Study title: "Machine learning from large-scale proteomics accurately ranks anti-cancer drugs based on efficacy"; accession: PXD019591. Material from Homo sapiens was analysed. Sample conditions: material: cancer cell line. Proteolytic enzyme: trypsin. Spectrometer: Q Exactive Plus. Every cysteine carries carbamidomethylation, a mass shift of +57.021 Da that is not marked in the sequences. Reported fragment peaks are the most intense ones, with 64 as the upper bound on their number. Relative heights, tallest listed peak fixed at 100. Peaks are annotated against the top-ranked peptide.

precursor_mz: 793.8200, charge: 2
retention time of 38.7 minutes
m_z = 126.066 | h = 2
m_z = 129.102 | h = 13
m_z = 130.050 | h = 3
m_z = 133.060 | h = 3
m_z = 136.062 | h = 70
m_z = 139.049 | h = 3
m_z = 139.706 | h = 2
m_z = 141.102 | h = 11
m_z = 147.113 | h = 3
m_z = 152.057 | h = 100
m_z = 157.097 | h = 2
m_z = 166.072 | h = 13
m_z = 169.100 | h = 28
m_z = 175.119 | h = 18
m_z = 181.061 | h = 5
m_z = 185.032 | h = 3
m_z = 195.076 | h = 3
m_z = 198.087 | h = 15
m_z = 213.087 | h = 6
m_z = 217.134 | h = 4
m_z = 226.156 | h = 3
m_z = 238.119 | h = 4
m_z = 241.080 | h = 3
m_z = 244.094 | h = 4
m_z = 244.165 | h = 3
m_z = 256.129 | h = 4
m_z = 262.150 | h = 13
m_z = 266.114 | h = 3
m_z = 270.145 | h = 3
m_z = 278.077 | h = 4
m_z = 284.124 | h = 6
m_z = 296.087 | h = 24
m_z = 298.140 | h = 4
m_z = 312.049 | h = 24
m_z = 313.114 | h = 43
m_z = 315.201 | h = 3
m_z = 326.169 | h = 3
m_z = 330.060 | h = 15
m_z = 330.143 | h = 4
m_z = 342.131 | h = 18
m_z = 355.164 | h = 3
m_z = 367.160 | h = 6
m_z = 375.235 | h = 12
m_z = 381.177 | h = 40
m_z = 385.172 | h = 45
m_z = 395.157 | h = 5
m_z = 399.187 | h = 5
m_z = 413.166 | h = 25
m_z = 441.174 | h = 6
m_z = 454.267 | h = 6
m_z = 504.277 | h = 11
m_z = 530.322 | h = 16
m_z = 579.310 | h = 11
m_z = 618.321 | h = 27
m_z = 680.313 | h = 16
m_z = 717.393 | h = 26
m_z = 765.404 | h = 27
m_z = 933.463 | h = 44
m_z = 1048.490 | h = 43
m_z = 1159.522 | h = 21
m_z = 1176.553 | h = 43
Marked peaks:
175.119	y1 +R
262.150	y2 +S
375.235	y3 +L
504.277	y4 +E
618.321	y5 +N
717.393	y6 +V
933.463	y8 +SE
1048.490	y9 +D
1176.553	y10 +Q
1159.522	y10-NH3
198.087	b2-H3PO4
313.114	b3-H3PO4
441.174	b4-H3PO4
Top candidate: S(+79.97)QDQDSEVNELSR (0.99)
Chemical formula: C58H96N19O31P; Theoretical neutral mass: 1585.6257 Da; Mass error: -0.2 ppm; Bond coverage: 9 of 12; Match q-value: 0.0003; Protein's organism: Homo sapiens; Order not shown by the fragments: S1-D3, S6-E7